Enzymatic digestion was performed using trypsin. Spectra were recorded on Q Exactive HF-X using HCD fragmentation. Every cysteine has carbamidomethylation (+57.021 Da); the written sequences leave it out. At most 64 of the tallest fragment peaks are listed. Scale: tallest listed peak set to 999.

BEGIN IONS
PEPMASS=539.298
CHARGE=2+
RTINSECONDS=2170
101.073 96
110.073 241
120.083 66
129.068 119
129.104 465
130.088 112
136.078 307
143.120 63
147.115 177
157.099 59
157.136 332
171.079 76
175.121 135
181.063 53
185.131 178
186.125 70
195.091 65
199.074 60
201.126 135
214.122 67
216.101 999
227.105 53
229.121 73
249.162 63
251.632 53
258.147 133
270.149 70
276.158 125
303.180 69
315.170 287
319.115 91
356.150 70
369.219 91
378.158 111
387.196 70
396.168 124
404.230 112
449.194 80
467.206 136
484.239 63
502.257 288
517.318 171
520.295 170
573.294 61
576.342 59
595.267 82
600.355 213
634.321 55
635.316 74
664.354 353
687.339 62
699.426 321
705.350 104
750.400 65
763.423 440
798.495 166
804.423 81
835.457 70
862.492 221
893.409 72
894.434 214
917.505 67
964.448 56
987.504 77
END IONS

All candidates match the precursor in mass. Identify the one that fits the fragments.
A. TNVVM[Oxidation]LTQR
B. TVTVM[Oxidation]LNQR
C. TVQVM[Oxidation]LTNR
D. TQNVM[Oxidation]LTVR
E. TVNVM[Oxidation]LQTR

Answer: A

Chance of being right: 99%
Fragment matches:
  101.073 imm. Q
  175.121 y1
  199.074 b2-17
  216.101 b2
  303.180 y2
  315.170 b3
  404.230 y3
  517.318 y4
  600.355 y5-64
  664.354 y5
  699.426 y6-64
  763.423 y6
  798.495 y7-64
  862.492 y7